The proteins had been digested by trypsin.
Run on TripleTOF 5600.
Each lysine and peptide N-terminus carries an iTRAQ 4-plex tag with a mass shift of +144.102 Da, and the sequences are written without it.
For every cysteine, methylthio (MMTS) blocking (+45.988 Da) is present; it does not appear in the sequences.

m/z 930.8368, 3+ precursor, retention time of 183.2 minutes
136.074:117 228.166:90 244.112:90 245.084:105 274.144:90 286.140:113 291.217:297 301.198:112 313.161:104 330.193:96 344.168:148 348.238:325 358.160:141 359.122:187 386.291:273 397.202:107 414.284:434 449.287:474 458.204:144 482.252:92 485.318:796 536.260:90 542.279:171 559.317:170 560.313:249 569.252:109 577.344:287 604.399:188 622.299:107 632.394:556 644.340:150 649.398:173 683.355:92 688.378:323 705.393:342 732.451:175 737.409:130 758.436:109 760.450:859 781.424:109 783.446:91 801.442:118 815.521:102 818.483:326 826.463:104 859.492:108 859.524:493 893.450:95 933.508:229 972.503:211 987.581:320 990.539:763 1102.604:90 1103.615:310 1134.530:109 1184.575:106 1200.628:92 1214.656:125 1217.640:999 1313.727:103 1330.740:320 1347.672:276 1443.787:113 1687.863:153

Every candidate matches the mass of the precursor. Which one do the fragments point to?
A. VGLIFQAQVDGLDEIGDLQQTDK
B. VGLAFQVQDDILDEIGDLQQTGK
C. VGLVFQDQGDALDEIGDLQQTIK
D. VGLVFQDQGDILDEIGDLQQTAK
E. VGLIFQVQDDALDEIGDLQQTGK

B (VGLAFQVQDDILDEIGDLQQTGK).

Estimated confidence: near certain
Marked peaks: int(IGD) at 286.140; y1 at 291.217; b2 at 301.198; y2 at 348.238; int(LDE) at 358.160; int(QDD) at 359.122; a3 at 386.291; b3 at 414.284; y3 at 449.287; b4 at 485.318; y4-NH3 at 560.313; y4 at 577.344; a5 at 604.399; b5 at 632.394; y5-NH3 at 688.378; y5 at 705.393; a6 at 732.451; b6 at 760.450; y6 at 818.483; b7 at 859.524; y15-H2O++ at 893.450; y7 at 933.508; b8 at 987.581; y8 at 990.539; b9 at 1102.604; y9 at 1103.615; y10-H2O at 1214.656; b10 at 1217.640; y11 at 1347.672; b12 at 1443.787; b14 at 1687.863